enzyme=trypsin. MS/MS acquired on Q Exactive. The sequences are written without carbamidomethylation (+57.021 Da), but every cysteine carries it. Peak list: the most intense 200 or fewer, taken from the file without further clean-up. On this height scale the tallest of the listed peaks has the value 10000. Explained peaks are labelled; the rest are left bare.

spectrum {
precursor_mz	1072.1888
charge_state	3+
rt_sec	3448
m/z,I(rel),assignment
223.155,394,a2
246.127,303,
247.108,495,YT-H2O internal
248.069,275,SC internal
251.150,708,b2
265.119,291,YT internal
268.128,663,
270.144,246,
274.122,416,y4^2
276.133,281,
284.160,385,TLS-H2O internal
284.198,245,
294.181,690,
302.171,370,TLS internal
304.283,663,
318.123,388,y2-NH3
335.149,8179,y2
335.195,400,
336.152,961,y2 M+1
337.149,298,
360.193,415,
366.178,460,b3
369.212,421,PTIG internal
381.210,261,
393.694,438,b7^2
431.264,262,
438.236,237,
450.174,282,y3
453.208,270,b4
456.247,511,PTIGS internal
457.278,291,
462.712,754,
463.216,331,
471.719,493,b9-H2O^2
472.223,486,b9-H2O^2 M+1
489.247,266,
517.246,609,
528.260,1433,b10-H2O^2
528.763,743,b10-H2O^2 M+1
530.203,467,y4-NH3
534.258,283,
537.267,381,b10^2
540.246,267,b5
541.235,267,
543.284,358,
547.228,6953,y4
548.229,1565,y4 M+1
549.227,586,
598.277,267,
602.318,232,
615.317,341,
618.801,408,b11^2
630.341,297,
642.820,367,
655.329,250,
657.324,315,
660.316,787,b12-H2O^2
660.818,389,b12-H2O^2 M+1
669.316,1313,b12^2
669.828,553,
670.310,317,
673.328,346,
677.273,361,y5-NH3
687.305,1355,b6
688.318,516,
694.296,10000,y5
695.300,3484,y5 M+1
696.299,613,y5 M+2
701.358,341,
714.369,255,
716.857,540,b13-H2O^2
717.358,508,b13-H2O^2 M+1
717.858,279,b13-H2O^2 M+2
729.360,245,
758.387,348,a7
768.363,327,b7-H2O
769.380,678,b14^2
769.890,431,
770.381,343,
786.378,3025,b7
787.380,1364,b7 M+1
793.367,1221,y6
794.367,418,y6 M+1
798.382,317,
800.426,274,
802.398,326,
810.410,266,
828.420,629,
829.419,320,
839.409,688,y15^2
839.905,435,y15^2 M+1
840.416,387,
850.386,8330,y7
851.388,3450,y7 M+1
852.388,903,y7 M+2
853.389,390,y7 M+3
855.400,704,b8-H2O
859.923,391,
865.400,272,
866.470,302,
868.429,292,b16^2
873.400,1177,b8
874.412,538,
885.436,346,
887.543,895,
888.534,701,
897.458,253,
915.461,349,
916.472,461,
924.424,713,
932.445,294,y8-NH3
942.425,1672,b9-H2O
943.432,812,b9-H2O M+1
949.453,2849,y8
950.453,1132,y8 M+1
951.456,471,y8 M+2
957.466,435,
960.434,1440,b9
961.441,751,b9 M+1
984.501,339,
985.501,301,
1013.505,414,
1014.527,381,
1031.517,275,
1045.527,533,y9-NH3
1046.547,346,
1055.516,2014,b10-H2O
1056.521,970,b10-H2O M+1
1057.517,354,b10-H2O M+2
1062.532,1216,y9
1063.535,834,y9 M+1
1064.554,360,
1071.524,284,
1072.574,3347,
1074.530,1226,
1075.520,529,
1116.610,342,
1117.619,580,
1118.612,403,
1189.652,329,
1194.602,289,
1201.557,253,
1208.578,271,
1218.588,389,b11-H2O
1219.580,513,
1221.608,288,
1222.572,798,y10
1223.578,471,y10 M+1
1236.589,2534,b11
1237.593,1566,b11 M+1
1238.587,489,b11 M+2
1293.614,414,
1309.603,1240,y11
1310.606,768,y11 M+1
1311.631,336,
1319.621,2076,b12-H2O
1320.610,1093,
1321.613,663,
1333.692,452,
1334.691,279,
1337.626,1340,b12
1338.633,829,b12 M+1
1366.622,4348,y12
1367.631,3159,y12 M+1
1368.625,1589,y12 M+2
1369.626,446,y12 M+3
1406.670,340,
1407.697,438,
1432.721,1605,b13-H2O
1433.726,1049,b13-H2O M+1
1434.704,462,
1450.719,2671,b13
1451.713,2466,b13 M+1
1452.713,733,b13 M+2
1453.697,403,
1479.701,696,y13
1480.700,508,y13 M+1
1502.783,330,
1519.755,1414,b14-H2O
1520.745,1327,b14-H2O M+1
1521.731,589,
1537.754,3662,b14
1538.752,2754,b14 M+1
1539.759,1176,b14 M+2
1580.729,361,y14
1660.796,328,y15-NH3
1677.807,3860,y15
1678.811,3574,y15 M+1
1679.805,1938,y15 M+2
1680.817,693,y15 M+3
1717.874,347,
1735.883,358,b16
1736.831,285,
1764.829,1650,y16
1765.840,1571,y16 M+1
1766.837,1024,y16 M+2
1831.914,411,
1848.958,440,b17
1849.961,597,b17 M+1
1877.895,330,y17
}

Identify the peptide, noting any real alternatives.
HLDSSFVSSLYTLSPTIGSCLVGVFPDCR
Estimated confidence: 99%
Alternatives: nothing close